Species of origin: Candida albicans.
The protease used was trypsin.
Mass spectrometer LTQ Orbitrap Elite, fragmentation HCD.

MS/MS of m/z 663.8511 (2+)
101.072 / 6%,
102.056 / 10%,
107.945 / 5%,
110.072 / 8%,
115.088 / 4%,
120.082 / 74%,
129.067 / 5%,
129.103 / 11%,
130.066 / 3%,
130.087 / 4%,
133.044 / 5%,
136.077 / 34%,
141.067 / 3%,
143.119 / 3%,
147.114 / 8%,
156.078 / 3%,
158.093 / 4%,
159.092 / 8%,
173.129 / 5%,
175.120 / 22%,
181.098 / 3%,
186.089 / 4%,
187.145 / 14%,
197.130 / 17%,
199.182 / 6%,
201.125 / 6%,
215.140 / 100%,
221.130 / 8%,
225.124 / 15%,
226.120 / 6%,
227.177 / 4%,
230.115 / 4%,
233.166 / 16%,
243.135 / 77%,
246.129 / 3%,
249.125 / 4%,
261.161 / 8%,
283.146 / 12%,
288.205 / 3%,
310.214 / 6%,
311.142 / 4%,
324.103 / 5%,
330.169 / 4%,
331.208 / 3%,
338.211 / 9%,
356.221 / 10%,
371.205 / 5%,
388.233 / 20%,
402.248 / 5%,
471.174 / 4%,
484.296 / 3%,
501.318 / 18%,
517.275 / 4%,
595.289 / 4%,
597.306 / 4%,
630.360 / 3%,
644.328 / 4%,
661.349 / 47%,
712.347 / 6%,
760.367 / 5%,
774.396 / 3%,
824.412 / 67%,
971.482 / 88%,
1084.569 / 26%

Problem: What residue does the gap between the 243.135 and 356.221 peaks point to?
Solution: Observed 113.086, residue mass 113.084, matched to leucine or isoleucine (L/I).

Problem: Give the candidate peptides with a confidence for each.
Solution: ELIFYC(cam)LGGVR
Confidence: 99%
Alternatives: -

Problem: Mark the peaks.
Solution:
| m/z | ion |
|---|---|
| 175.120 | y1 |
| 331.208 | y3 |
| 388.233 | y4 |
| 501.318 | y5 |
| 661.349 | y6 |
| 824.412 | y7 |
| 971.482 | y8 |
| 1084.569 | y9 |
| 243.135 | b2 |
| 356.221 | b3 |
| 158.093 | y1-NH3 |
| 371.205 | y4-NH3 |
| 484.296 | y5-NH3 |
| 644.328 | y6-NH3 |
| 225.124 | b2-H2O |
| 338.211 | b3-H2O |
| 102.056 | a1 |
| 215.140 | a2 |
| 199.182 | internal LI-CO |
| 227.177 | internal LI |
| 233.166 | internal IF-CO |
| 261.161 | internal IF |
| 283.146 | internal FY-CO |
| 311.142 | internal FY |
| 324.103 | internal YC(cam) |
| 471.174 | internal FYC(cam) |
| 120.082 | Imm-F |
| 133.044 | Imm-C(cam) |
| 136.077 | Imm-Y |

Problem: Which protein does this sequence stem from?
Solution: Thiosulfate sulfurtransferase (CAALFM_CR07020WA, A0A1D8PTD8), residues 137 to 147.